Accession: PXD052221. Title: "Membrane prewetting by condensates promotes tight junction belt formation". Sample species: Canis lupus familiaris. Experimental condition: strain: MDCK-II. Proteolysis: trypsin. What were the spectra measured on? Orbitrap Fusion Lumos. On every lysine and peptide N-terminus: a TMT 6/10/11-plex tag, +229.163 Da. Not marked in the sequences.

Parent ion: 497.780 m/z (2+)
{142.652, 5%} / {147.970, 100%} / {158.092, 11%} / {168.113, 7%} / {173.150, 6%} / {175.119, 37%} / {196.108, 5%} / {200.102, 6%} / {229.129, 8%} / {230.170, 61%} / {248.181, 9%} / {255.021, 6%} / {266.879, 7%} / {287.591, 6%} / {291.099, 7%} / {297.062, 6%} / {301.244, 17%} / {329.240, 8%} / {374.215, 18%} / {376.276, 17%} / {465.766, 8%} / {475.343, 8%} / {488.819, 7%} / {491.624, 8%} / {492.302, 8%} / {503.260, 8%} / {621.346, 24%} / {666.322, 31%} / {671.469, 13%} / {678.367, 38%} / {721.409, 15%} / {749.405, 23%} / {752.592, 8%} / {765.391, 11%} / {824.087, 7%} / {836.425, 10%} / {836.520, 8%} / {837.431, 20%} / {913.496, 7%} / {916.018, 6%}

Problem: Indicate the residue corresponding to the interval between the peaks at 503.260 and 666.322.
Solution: Between the peaks lies a gap of 163.062, matching tyrosine (Y), for which the residue mass is 163.063.

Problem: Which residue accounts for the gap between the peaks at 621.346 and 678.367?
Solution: Gap 57.021: glycine (G), residue mass 57.021.

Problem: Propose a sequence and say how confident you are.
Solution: VYEGAAR
Assignment confidence: 99%
Not ruled out: none

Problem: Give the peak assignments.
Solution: 230.17 = cleaved tag | 678.37 = b_4 | 175.12 = y_1 | 666.32 = y_6 | 621.35 = b_3 | 749.41 = b_5 | 374.22 = y_4 | 301.24 = a_1 | 721.41 = a_5 | 158.09 = y_1-NH3 | 329.24 = b_1 | 503.26 = y_5 | 492.30 = b_2 | 229.13 = y_2-NH3 | 200.10 = internal GAA

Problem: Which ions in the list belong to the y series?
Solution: y1, y4, y5 and y6.

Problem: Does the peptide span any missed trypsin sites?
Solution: None.